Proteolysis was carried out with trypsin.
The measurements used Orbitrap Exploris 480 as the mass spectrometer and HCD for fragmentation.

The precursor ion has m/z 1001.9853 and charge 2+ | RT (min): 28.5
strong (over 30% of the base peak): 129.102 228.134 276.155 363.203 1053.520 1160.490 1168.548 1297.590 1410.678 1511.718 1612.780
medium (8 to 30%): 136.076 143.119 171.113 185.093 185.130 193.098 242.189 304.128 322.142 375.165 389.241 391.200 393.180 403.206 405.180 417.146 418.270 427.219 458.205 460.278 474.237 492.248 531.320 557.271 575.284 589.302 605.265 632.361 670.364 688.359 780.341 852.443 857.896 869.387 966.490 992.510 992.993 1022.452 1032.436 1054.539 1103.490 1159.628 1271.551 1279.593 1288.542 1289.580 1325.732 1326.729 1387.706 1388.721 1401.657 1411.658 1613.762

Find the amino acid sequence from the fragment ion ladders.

The precursor at m/z 1001.9853, charge 2+, has a neutral mass of 2001.956 Da.

Reading the y ions from the C-terminus, with water plus a proton (19.018) as the start:
y2 276.155: +257.137 = a gap (could be E + K, or R + T, in either order)
y3 389.241: +113.086 = L/I
y4 460.278: +71.037 = A
y5 531.320: +71.042 = A
y6 632.361: +101.041 = T
y8 852.443: +220.082 = a gap (could be G + Y, in either order)
y9 966.490: +114.047 = N
y10 1053.520: +87.030 = S
y11 1168.548: +115.028 = D
y12 1297.590: +129.042 = E
y13 1410.678: +113.088 = L/I
y14 1511.718: +101.040 = T
y15 1612.780: +101.062 = T
Step from the last y ion to MH+: 390.18 = a stretch of undetermined residues

Stepping through the b ions from the N-terminus, beginning from a proton (1.007):
b2 171.113: +170.106 = a gap (could be A + V, or G + L/I, in either order)
b3 228.134: +57.021 = G
b4 391.200: +163.066 = Y
b5 492.248: +101.048 = T

Result: <gap 170.106>GYTTLEDSN<gap 220.082>TAAL<gap 257.137>, incomplete where a mass is shown. Any L could be I.

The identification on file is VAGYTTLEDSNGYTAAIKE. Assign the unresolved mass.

170.106 Da is VA, whose residues add up to 170.106.
220.082 Da is GY, whose residues add up to 220.085.
257.137 Da is KE, whose residues add up to 257.138.
Its calculated mass is 2001.953 Da, and the precursor gives 2001.956.

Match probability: 0.99
Interpreted peaks: y2 at 276.155; y3 at 389.241; y4 at 460.278; y5 at 531.320; y6 at 632.361; y8 at 852.443; y9 at 966.490; y10 at 1053.520; y11 at 1168.548; y12 at 1297.590; y13 at 1410.678; y14 at 1511.718; y15 at 1612.780; b2 at 171.113; b3 at 228.134; b4 at 391.200; b5 at 492.248; y12-H2O at 1279.593; b5-H2O at 474.237; b6-H2O at 575.284; b7-H2O at 688.359; a2 at 143.119; a4 at 363.203; internal-AI at 185.130; internal-IK at 242.189; internal-GYT-H2O at 304.128; internal-GYT at 322.142; internal-AGYT at 393.180; imm. Y at 136.076